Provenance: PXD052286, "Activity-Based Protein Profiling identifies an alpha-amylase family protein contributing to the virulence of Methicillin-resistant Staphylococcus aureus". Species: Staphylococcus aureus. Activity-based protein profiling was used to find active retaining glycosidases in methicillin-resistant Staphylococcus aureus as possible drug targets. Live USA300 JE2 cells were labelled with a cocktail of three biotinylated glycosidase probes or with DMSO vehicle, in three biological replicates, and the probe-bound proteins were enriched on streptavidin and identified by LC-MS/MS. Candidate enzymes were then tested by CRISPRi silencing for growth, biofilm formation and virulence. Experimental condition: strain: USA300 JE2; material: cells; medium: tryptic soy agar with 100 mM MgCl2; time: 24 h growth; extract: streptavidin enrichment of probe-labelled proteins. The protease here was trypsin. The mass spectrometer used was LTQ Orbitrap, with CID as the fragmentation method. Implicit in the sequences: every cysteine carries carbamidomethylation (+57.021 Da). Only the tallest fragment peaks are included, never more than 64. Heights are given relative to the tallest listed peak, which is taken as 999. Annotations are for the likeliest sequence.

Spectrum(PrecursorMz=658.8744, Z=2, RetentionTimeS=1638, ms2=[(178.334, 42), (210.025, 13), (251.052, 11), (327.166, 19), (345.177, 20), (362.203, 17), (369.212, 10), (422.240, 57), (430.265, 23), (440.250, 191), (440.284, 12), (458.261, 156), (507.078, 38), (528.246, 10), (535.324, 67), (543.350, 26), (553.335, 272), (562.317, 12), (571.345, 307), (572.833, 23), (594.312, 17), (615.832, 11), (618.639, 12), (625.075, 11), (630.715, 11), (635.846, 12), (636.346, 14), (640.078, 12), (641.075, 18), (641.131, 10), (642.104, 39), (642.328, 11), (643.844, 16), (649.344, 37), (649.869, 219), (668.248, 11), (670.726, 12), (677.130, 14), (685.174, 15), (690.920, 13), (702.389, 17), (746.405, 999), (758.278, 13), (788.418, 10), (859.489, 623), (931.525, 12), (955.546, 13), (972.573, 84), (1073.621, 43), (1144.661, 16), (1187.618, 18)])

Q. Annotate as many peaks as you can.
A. y_3 = 362.203; y_5 = 562.317; y_7 = 746.405; y_8 = 859.489; y_9 = 972.573; y_10 = 1073.621; y_11 = 1144.661; y_11++ = 572.833; b_4 = 345.177; b_5 = 458.261; b_6 = 571.345; b_10 = 955.546; b_4-H2O = 327.166; b_5-H2O = 440.250; b_6-H2O = 553.335; a_5 = 430.265; a_6 = 543.350; prec-H2O++ = 649.869

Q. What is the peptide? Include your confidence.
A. ATATIIPSSINTK, probability 99%

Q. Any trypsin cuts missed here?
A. Zero missed sites.